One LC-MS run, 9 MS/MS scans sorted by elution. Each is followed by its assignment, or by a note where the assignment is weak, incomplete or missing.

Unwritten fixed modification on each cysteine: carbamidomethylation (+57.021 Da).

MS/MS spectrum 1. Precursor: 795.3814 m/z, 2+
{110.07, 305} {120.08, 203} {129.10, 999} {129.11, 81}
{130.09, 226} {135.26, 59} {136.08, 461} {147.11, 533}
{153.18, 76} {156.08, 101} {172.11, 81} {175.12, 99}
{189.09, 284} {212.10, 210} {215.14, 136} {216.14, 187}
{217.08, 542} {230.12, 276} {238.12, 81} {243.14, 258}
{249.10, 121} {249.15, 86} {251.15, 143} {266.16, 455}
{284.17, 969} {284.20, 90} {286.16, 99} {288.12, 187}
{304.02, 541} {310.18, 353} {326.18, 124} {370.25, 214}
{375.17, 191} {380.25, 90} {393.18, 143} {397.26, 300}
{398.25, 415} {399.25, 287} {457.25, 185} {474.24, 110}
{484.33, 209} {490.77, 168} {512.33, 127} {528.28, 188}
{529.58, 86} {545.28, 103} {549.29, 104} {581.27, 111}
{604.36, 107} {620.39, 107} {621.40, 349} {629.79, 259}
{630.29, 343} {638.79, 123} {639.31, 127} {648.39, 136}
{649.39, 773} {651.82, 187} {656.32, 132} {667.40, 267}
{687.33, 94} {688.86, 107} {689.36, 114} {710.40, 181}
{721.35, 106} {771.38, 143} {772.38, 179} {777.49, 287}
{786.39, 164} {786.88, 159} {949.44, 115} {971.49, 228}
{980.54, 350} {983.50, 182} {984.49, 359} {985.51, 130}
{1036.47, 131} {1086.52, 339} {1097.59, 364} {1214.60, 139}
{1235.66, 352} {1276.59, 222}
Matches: {"SEASKDSINEAFYK selected as M+1": "99%"}
Bonds covered: 10 of 13
Taxon: Helicobacter cinaedi
Neutral mass: 1588.748 Da (M+1 peak)
Labelled peaks: 147.11 is y1; 310.18 is y2; 457.25 is y3; 528.28 is y4; 771.38 is y6; 971.49 is y8; 1086.52 is y9; 1214.60 is y10; 217.08 is b2; 288.12 is b3; 129.10 is y1-H2O; 130.09 is y1-NH3; 639.31 is y5-H2O; 189.09 is a2; 120.08 is imm. F; 136.08 is imm. Y; 772.38 is y6 M+1

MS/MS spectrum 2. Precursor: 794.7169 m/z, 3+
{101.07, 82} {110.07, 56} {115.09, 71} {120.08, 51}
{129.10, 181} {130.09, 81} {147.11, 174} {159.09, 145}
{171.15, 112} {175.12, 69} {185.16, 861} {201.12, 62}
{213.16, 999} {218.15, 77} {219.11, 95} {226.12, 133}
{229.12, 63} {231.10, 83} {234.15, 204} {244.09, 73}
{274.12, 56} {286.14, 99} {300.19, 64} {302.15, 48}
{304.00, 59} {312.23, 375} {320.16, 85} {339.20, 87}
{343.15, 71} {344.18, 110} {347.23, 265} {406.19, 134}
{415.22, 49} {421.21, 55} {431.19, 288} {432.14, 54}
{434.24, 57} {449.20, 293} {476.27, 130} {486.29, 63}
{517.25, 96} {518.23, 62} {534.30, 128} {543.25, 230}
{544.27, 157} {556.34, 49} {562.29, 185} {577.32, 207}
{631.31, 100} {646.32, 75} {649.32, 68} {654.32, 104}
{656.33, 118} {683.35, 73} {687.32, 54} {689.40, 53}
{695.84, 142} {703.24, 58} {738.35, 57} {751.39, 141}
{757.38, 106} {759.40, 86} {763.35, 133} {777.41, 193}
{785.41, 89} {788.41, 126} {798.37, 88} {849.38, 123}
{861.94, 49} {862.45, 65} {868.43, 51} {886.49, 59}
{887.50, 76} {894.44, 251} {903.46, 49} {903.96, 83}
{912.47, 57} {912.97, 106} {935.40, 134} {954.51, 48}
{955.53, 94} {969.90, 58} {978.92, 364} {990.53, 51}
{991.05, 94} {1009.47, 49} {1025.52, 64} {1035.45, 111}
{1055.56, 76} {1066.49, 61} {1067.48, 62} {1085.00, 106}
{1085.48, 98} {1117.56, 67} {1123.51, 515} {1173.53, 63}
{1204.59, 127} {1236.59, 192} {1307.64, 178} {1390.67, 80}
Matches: {"VIVISGDGDSMAIGGN(+0.98)HTIHACR selected as M+1": "90%"}
Bonds covered: 17 of 22
Taxon: Helicobacter cinaedi
Neutral mass: 2381.129 Da (M+1 peak)
Labelled peaks: 175.12 is y1; 406.19 is y3; 543.25 is y4; 656.33 is y5; 757.38 is y6; 894.44 is y7; 1009.47 is y8; 1066.49 is y9; 1123.51 is y10; 1236.59 is y11; 1307.64 is y12; 654.32 is y12^2; 763.35 is y14^2; 849.38 is y16^2; 935.40 is y18^2; 978.92 is y19^2; 1035.45 is y20^2; 1085.00 is y21^2; 213.16 is b2; 312.23 is b3; 185.16 is a2; 201.12 is internal IS; 300.19 is internal VIS; 110.07 is imm. H

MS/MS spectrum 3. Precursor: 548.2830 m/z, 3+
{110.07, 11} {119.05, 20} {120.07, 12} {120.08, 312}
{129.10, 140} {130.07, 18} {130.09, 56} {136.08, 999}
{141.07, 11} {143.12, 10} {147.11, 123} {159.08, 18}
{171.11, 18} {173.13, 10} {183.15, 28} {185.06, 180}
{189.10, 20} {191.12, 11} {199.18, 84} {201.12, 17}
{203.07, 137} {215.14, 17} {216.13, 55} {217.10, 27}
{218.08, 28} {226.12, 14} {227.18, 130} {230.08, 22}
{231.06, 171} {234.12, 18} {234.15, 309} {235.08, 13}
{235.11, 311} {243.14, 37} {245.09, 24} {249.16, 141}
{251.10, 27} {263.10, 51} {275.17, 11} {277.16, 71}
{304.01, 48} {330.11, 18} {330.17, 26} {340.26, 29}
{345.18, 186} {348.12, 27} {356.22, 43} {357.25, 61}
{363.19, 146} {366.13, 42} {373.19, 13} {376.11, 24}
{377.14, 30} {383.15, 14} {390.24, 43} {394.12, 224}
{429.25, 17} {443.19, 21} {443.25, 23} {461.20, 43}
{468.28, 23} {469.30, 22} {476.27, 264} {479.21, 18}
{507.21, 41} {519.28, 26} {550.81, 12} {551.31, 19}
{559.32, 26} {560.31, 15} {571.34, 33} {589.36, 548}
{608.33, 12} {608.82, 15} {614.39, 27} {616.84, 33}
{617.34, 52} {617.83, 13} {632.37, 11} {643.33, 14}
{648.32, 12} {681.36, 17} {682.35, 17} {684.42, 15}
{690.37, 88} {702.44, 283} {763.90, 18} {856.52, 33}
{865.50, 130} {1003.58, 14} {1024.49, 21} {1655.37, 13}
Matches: {"N(+0.98)FFDNFNKKEPIK selected as M+1": "90%"}
Bonds covered: 9 of 12
Taxon: Helicobacter cinaedi
Neutral mass: 1641.827 Da (M+1 peak)
Labelled peaks: 147.11 is y1; 357.25 is y3; 614.39 is y5; 856.52 is y7; 1003.58 is y8; 559.32 is y9^2; 616.84 is y10^2; 690.37 is y11^2; 763.90 is y12^2; 263.10 is b2; 129.10 is y1-H2O; 130.09 is y1-NH3; 468.28 is y4-H2O; 550.81 is y9-NH3^2; 608.33 is y10-NH3^2; 681.36 is y11-H2O^2; 245.09 is b2-H2O; 235.11 is a2; 120.08 is imm. F; 551.31 is y9-NH3^2 M+1; 617.34 is y10^2 M+1

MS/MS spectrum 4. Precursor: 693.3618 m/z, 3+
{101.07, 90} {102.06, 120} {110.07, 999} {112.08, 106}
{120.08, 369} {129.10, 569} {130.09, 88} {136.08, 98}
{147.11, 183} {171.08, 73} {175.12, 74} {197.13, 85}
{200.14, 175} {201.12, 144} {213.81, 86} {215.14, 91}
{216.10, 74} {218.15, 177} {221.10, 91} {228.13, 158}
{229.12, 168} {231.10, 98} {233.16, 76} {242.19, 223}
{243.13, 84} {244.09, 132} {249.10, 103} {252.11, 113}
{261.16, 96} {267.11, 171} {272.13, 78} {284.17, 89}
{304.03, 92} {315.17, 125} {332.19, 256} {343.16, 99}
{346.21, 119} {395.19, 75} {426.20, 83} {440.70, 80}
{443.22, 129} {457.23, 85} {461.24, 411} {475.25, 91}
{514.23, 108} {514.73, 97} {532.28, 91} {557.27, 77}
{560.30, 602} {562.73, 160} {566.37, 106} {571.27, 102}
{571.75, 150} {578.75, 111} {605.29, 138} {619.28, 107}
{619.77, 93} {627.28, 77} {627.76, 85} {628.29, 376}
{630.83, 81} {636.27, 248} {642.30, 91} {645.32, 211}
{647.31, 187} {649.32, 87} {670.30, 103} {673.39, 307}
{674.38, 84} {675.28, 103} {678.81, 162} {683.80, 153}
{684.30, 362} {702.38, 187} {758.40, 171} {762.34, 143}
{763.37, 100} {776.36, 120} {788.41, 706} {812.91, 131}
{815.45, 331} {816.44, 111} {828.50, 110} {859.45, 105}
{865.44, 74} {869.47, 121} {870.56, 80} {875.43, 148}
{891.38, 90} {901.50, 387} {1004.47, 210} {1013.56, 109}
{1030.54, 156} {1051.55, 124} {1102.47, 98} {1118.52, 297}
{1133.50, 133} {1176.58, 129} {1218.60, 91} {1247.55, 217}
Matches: {"LKDSSNLTSTELDIVENAK selected as M+1": "99%"}
Bonds covered: 13 of 18
Taxon: Helicobacter cinaedi
Neutral mass: 2077.064 Da (M+1 peak)
Labelled peaks: 147.11 is y1; 218.15 is y2; 332.19 is y3; 461.24 is y4; 560.30 is y5; 673.39 is y6; 788.41 is y7; 901.50 is y8; 1030.54 is y9; 242.19 is b2; 645.32 is b6; 758.40 is b7; 859.45 is b8; 1176.58 is b11; 129.10 is y1-H2O; 130.09 is y1-NH3; 200.14 is y2-H2O; 201.12 is y2-NH3; 315.17 is y3-NH3; 443.22 is y4-H2O; 628.29 is b6-NH3; 343.16 is internal VEN; 457.23 is internal DIVE; 102.06 is imm. E

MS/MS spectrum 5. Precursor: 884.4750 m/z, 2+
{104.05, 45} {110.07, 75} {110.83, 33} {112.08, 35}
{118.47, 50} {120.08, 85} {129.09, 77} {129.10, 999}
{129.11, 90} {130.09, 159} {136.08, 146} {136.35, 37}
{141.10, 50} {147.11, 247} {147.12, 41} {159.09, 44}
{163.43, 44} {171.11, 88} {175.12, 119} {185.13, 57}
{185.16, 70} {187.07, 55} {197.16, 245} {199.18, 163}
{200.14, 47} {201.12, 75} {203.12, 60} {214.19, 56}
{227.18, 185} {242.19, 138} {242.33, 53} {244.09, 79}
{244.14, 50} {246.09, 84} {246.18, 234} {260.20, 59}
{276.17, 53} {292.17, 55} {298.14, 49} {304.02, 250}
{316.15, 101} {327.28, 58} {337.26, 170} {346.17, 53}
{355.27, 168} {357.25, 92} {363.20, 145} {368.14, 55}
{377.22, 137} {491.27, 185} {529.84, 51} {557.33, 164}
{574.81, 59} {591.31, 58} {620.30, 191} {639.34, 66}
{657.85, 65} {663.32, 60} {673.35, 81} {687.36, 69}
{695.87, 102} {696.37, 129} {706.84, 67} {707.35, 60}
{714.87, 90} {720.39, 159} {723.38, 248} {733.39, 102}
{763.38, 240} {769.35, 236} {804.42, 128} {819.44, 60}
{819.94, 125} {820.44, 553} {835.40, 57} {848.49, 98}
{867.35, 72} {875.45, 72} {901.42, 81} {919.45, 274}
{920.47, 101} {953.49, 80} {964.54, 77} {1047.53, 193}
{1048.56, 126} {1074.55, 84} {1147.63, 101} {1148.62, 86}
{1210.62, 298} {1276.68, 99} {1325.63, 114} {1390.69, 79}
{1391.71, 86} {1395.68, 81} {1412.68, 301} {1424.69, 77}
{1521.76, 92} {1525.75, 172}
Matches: {"KLLSDYKDAIENMVK selected as M+1": "99%"}
Bonds covered: 14 of 14
Taxon: Helicobacter cinaedi
Neutral mass: 1766.935 Da (M+1 peak)
Labelled peaks: 147.11 is y1; 246.18 is y2; 377.22 is y3; 491.27 is y4; 620.30 is y5; 733.39 is y6; 804.42 is y7; 919.45 is y8; 1047.53 is y9; 1210.62 is y10; 1325.63 is y11; 663.32 is y11^2; 1412.68 is y12; 706.84 is y12^2; 1525.75 is y13; 763.38 is y13^2; 819.94 is y14^2; 242.19 is b2; 355.27 is b3; 557.33 is b5; 720.39 is b6; 848.49 is b7; 1147.63 is b10; 1276.68 is b11; 1390.69 is b12; 695.87 is b12^2; 1521.76 is b13; 129.10 is y1-H2O; 130.09 is y1-NH3; 337.26 is b3-H2O; 687.36 is b12-NH3^2; 214.19 is a2; 327.28 is a3; 875.45 is p-NH3^2; 185.13 is internal AI; 187.07 is internal DA; 199.18 is internal LL-CO; 201.12 is internal LS; 227.18 is internal LL; 244.09 is internal EN; 246.09 is internal NM; 292.17 is internal YK; 298.14 is internal LSD-H2O; 316.15 is internal LSD; 104.05 is imm. M; 136.08 is imm. Y; 696.37 is b12^2 M+1; 820.44 is y14^2 M+1

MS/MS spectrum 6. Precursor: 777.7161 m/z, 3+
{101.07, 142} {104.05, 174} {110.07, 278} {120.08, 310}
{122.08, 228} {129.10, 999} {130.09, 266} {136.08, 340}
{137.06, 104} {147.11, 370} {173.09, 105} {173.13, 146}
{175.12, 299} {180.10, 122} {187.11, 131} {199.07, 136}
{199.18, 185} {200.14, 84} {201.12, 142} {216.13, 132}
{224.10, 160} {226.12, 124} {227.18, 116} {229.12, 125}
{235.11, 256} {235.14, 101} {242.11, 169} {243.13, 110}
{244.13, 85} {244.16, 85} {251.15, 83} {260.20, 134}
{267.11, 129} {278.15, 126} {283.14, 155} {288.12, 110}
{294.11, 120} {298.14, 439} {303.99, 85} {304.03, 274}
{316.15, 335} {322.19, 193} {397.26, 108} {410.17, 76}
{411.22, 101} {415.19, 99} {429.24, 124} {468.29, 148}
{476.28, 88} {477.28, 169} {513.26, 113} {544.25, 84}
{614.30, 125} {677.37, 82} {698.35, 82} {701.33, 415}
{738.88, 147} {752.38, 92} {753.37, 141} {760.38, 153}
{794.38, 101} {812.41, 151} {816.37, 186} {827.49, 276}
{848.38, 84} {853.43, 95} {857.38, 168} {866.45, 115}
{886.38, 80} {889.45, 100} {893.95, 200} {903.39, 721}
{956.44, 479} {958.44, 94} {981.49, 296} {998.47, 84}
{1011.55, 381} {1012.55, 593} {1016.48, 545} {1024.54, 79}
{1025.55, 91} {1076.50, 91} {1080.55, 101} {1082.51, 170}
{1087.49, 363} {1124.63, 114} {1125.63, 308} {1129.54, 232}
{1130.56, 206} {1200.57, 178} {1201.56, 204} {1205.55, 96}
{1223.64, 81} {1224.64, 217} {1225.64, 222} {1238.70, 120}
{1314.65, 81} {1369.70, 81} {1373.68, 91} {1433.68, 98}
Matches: {"LAHYGEEGVMLLLSDSTNSHR selected as M+2": "99%"}
Bonds covered: 12 of 20
Taxon: Helicobacter cinaedi
Neutral mass: 2330.126 Da (M+2 peak)
Labelled peaks: 175.12 is y1; 513.26 is y4; 614.30 is y5; 701.33 is y6; 816.37 is y7; 903.39 is y8; 1016.48 is y9; 1129.54 is y10; 1373.68 is y12; 322.19 is b3; 857.38 is b8; 956.44 is b9; 1087.49 is b10; 544.25 is b10^2; 1200.57 is b11; 886.38 is y8-NH3; 998.47 is y9-H2O; 1224.64 is y11-H2O; 1225.64 is y11-NH3; 298.14 is internal LSD-H2O; 316.15 is internal LSD; 415.19 is internal EEGV; 429.24 is internal LLSD; 104.05 is imm. M; 110.07 is imm. H; 136.08 is imm. Y; 1201.56 is b11 M+1

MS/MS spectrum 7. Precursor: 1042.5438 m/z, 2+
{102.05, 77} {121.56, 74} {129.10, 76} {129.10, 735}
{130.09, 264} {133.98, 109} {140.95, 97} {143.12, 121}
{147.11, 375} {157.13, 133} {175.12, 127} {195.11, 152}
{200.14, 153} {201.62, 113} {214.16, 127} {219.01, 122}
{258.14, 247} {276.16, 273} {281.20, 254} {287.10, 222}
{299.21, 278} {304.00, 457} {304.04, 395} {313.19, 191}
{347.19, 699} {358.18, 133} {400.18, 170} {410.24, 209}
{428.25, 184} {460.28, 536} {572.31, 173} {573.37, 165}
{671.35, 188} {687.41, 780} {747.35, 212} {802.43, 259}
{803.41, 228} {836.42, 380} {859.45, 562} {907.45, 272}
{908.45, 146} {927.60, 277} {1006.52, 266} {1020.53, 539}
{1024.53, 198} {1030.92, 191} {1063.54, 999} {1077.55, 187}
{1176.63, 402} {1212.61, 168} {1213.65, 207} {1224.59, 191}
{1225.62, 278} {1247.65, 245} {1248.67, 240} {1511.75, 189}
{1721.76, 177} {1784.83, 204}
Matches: {"KAVEGSTYALGFGN(+0.98)NILAEK selected as M+1": "80%", "KAVEGSTYALGFGNN(+0.98)ILAEK selected as M+1": "5%"}
Neutral mass: 2083.073 Da (M+1 peak)
Labelled peaks (top candidate): 147.11 is y1; 276.16 is y2; 347.19 is y3; 460.28 is y4; 573.37 is y5; 687.41 is y6; 802.43 is y7; 859.45 is y8; 1006.52 is y9; 1063.54 is y10; 1176.63 is y11; 1247.65 is y12; 200.14 is b2; 299.21 is b3; 428.25 is b4; 572.31 is b6; 836.42 is b8; 907.45 is b9; 1020.53 is b10; 1077.55 is b11; 129.10 is y1-H2O; 130.09 is y1-NH3; 258.14 is y2-H2O; 281.20 is b3-H2O; 410.24 is b4-H2O; 747.35 is b15-NH3^2; 803.41 is b16-H2O^2; 287.10 is internal GN(+0.98)N; 400.18 is internal GN(+0.98)NI

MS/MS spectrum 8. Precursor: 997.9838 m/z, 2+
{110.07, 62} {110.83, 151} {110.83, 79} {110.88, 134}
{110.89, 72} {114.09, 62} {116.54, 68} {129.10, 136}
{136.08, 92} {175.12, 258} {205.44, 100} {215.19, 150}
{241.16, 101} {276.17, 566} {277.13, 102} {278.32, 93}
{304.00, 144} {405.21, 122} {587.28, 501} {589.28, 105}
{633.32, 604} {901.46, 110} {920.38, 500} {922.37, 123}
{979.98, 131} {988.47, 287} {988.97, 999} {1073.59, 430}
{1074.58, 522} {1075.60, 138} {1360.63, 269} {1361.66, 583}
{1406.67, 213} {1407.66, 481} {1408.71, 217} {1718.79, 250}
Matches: {"RVSEDSMDLLVDVEETR selected as M+2": "90%"}
Bonds covered: 6 of 16
Taxon: Helicobacter cinaedi
Neutral mass: 1993.953 Da (M+2 peak)
Labelled peaks: 175.12 is y1; 276.17 is y2; 405.21 is y3; 633.32 is y5; 1073.59 is y9; 1406.67 is y12; 587.28 is b5; 920.38 is b8; 1360.63 is b12; 988.47 is p-NH3^2; 988.97 is p-NH3^2 M+1; 1407.66 is y12 M+1

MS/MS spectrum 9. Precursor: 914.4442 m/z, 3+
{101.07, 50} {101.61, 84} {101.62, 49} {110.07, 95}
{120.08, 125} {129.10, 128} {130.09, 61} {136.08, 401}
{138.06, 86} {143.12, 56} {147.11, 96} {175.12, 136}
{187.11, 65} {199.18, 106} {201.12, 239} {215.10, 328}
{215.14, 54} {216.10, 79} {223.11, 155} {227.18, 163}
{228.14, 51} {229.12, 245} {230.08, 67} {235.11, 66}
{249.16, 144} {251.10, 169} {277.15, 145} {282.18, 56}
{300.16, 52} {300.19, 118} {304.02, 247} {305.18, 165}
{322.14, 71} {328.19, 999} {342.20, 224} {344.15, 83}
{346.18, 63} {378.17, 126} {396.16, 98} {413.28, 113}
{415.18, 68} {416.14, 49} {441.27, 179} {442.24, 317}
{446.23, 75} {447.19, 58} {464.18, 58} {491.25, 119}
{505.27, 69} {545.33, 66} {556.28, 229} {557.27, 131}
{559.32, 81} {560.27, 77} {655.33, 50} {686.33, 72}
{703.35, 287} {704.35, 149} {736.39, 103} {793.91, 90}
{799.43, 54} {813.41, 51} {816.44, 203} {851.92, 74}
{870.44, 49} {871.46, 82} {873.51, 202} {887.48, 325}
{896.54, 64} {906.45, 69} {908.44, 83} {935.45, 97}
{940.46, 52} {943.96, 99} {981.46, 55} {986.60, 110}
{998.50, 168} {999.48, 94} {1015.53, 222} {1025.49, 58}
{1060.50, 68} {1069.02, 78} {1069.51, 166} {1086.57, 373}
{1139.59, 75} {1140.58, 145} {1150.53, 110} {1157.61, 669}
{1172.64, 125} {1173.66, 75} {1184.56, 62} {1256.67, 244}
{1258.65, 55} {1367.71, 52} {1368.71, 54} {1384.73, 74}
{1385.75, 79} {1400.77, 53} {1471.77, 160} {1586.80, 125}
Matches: {"VDILYSYANDN(+0.98)SQVAAQALFNHGTK selected as M+1": "80%", "VDILYSYAN(+0.98)DNSQVAAQALFNHGTK selected as M+1": "10%"}
Neutral mass: 2740.311 Da (M+1 peak)
Labelled peaks (top candidate): 147.11 is y1; 305.18 is y3; 442.24 is y4; 556.28 is y5; 703.35 is y6; 816.44 is y7; 887.48 is y8; 1015.53 is y9; 1086.57 is y10; 1157.61 is y11; 1256.67 is y12; 1384.73 is y13; 1471.77 is y14; 736.39 is y14^2; 1586.80 is y15; 793.91 is y15^2; 908.44 is y17^2; 943.96 is y18^2; 1025.49 is y19^2; 1150.53 is y21^2; 215.10 is b2; 328.19 is b3; 441.27 is b4; 129.10 is y1-H2O; 130.09 is y1-NH3; 686.33 is y6-NH3; 870.44 is y8-NH3; 998.50 is y9-NH3; 1139.59 is y11-H2O; 1140.58 is y11-NH3; 1367.71 is y13-NH3; 935.45 is y18-NH3^2; 1060.50 is y20-NH3^2; 187.11 is a2; 300.19 is a3; 413.28 is a4; 199.18 is internal IL-CO; 201.12 is internal DI-CO; 223.11 is internal YS-CO; 227.18 is internal IL; 228.14 is internal QV; 229.12 is internal DI; 230.08 is internal ND; 235.11 is internal YA; 249.16 is internal LY-CO; 251.10 is internal YS; 277.15 is internal LY; 322.14 is internal SYA; 342.20 is internal DIL; 416.14 is internal ANDN(+0.98); 464.18 is internal YAND; 101.07 is imm. Q; 110.07 is imm. H; 120.08 is imm. F; 136.08 is imm. Y; 1368.71 is y13-NH3 M+1

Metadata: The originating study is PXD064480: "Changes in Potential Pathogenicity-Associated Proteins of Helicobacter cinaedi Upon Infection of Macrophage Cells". The biological source of the sample is Helicobacter cinaedi CCUG 18818 = ATCC BAA-847. Bacterial cells lysed in SDS/urea, reduced with DTT, alkylated with iodoacetamide, trypsin digested, StageTip desalted; nanoLC on 50 cm C18 column, Q Exactive HF-X DDA top-15 HCD; Mascot and X! Tandem search. The enzyme used for digestion was trypsin.